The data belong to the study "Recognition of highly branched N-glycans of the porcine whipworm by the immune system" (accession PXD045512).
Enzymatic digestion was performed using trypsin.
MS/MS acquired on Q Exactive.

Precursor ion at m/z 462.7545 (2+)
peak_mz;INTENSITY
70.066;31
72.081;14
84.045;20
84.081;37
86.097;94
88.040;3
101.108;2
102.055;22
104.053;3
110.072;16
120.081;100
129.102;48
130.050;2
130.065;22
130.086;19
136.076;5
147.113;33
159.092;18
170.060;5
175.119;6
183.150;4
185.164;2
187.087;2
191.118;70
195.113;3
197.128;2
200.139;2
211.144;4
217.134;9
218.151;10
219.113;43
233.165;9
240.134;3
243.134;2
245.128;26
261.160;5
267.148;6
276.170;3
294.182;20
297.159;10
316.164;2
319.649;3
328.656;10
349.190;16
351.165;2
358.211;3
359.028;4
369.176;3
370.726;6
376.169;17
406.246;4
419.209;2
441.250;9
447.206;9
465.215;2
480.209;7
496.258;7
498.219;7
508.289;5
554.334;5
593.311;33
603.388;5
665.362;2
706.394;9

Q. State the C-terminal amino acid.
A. It is lysine (K).

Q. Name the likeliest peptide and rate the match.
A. AFLPFMAK
Estimated confidence: almost certain, 99%
Lower-ranked matches: none in contention

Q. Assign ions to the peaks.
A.
70.066,imm. P
84.081,imm. K-NH3
86.097,imm. L/I
101.108,imm. K
104.053,imm. M
120.081,imm. F
129.102,y1-H2O
130.086,y1-NH3
147.113,y1
183.150,internal-LP-CO
191.118,a2
200.139,y2-H2O
211.144,internal-LP
217.134,internal-PF-CO
218.151,y2
219.113,b2
233.165,internal-FL-CO
245.128,internal-PF
261.160,internal-FL
297.159,y5 2+
349.190,y3
358.211,internal-FLP
376.169,internal-PFM
447.206,internal-PFMA
496.258,y4
593.311,y5
706.394,y6

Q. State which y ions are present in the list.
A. y1, y2, y3, y4, y5 and y6.

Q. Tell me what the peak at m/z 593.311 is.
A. m/z 593.311 is y5: the last 5 residues (PFMAK), charge 1+.

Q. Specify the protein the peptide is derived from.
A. Uncharacterized protein (M513_11774, A0A085LQW3), residues 2108 to 2115 (other genes whose proteins hold it: 1).

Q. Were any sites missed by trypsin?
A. No.